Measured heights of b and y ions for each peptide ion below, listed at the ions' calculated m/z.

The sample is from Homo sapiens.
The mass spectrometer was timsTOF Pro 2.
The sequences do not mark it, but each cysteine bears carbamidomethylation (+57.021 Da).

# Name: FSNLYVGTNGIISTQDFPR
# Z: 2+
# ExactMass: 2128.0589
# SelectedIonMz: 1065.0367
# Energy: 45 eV
mz	I(rel)	assignment
272.172	14	y2+
349.151	88	b3+
419.240	100	y3+
462.235	20	b4+
534.267	36	y4+
625.298	83	b5+
662.326	16	y5+
724.366	41	b6+
763.373	33	y6+
850.405	59	y7+
963.489	88	y8+
1076.573	87	y9+
1133.595	61	y10+
1247.638	32	y11+
1279.668	33	b12+
1348.686	71	y12+
1366.700	45	b13+
1405.707	71	y13+
1504.775	45	y14+
1667.839	51	y15+

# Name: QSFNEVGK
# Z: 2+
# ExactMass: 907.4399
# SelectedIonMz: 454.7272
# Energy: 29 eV
mz	I(rel)	assignment
303.203	100	y3+
432.245	85	y4+
546.288	48	y5+
606.252	31	b5+
693.357	36	y6+
762.342	24	b7+
780.389	66	y7+

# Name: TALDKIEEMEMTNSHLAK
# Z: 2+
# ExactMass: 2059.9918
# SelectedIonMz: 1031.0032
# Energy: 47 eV
mz	I(rel)	assignment
401.203	31	b4+
468.293	25	y4+
529.298	18	b5+
555.325	37	y5+
642.382	20	b6+
669.368	7	y6+
770.416	37	y7+
771.425	23	b7+
900.467	19	b8+
1030.499	8	y9+
1031.508	100	b9+
1160.550	8	b10+
1161.539	14	y10+
1290.582	20	y11+
1392.639	24	b12+
1419.624	8	y12+
1532.708	7	y13+
1593.714	26	b14+

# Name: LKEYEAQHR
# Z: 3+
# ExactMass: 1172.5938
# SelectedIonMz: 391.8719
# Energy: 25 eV
mz	I(rel)	assignment
312.178	61	y2+
440.236	52	y3+
511.274	54	y4+
530.762	100	y8++
803.379	13	y6+
932.422	87	y7+